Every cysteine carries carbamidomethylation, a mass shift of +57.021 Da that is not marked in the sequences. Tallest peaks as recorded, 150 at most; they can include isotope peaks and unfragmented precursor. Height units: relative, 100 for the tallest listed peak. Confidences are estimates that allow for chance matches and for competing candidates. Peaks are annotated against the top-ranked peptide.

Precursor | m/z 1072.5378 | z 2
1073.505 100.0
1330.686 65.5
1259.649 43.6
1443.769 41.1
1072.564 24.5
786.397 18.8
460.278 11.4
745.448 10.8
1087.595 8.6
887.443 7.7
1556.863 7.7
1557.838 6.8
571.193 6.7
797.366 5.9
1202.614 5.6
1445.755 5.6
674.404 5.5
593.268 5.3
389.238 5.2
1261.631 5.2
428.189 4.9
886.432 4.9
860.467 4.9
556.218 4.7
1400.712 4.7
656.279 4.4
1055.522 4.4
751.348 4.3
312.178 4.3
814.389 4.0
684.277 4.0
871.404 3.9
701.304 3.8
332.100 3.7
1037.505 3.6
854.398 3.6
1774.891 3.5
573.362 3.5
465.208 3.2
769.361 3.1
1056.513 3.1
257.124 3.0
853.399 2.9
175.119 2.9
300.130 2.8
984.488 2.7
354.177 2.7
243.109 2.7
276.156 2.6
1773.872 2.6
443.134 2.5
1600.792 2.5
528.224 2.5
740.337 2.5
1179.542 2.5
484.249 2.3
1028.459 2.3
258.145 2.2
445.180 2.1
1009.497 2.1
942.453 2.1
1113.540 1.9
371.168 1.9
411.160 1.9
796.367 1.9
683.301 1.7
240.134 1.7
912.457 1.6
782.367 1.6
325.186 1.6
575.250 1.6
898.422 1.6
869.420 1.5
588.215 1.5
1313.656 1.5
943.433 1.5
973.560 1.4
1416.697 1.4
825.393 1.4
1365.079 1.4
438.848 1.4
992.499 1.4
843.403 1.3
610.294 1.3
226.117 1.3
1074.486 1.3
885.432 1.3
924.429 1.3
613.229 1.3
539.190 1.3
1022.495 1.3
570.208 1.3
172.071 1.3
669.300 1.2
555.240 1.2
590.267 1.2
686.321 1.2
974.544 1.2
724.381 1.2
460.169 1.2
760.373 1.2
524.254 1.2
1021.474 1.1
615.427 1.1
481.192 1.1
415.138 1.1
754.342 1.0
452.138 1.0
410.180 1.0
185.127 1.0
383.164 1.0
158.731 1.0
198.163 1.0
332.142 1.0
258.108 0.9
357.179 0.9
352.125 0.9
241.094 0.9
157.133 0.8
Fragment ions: 276.156 is y2+ +EK, 389.238 is y3+ +L, 460.278 is y4+ +A, 573.362 is y5+ +L, 674.404 is y6+ +T, 745.448 is y7+ +A, 860.467 is y8+ +D, 973.560 is y9+ +L, 1087.595 is y10+ +N, 1202.614 is y11+ +D, 1259.649 is y12+ +G, 1330.686 is y13+ +A, 1443.769 is y14+ +I, 1556.863 is y15+ +I, 1773.872 is y17+ +GC, 887.443 is y17++, 257.124 is b3+ +GAQ, 371.168 is b4+ +N, 428.189 is b5+ +G, 588.215 is b6+ +C, 701.304 is b7+ +I, 814.389 is b8+ +I, 885.432 is b9+ +A, 942.453 is b10+ +G, 258.145 is y2-H2O+, 1313.656 is y13-NH3+, 410.180 is b5-H2O+, 411.160 is b5-NH3+, 570.208 is b6-H2O+, 571.193 is b6-NH3+, 683.301 is b7-H2O+, 684.277 is b7-NH3+, 796.367 is b8-H2O+, 797.366 is b8-NH3+, 924.429 is b10-H2O+, 786.397 is a8+, 157.133 is int(IA-CO), 172.071 is int(NG), 185.127 is int(IA), 243.109 is int(QN), 300.130 is int(QNG), 332.100 is int(NGC), 357.179 is int(IAGD)
Proposed sequence: GAQNGCIIAGDNLDATLALEK (99%)
PTMs: only the fixed ones | Calculated monoisotopic mass: 2143.0579 Da | Explained intensity: 52% | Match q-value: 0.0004 | Source protein: Carbamoyl phosphate synthase small chain (carA, A0A330G6S4) | Observed mass: 2143.061 Da | Stretches of unproven order: G1-Q3, E20-K21

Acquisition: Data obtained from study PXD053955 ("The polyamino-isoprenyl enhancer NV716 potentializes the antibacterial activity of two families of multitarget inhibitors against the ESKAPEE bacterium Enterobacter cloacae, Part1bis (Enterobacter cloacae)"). The material is from Enterobacter cloacae. The sample: strain: ATCC 23355; material: cell lysate; extract: streptavidin enrichment of click-labelled proteins. Proteolysis was carried out with trypsin. Mass spectrometer used: Q Exactive Plus. Multiply charged fragments may be listed at their singly charged m/z, since the data were charge-deconvoluted.